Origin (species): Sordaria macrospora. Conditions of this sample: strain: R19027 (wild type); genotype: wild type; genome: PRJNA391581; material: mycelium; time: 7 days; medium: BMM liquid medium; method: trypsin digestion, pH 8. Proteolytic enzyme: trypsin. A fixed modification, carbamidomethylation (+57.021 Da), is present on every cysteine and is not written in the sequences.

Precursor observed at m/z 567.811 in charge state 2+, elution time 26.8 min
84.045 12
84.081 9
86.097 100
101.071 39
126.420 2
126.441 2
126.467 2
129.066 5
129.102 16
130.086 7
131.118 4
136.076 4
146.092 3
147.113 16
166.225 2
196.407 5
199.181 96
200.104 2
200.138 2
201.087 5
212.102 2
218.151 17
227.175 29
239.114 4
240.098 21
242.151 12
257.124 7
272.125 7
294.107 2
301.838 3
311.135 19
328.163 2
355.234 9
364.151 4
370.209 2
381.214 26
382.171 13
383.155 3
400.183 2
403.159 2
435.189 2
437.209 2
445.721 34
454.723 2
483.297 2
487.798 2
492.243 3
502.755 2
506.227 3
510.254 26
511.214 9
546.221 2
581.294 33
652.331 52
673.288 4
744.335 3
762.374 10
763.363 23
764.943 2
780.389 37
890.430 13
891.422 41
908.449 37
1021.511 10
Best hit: LLQQAAEYAK (secure, 99%)
Modifications: none
Intensity explained: 85%
Cleavages seen: 8 of 9
Observed mass: 1133.607 Da
Order not fixed by the main ion series: none
Interpreted peaks: 86.10 Imm-L/I; 199.18 a(2); 652.33 y(6); 891.42 y(8)-NH3; 101.07 Imm-Q; 908.45 y(8); 780.39 y(7); 445.72 y(8)-H2O(2+); 581.29 y(5); 227.18 b(2); 381.21 y(3); 510.25 y(4); 763.36 y(7)-NH3; 218.15 y(2); 147.11 y(1); 129.10 y(1)-H2O; 890.43 y(8)-H2O; 84.05 Imm-E-H2O; 242.15 internal LQ; 762.37 y(7)-H2O; 84.08 Imm-K-NH3; 355.23 b(3); 257.12 internal QQ; 130.09 y(1)-NH3; 272.13 internal AAE; 201.09 internal AE; 364.15 internal AEY; 136.08 Imm-Y; 492.24 y(4)-H2O; 435.19 internal AAEY; 454.72 y(8)(2+); 502.76 y(9)-NH3(2+); 400.18 internal QAAE; 483.30 b(4); 200.10 internal QA; 328.16 internal QQA; 200.14 y(2)-H2O; 370.21 internal LQQ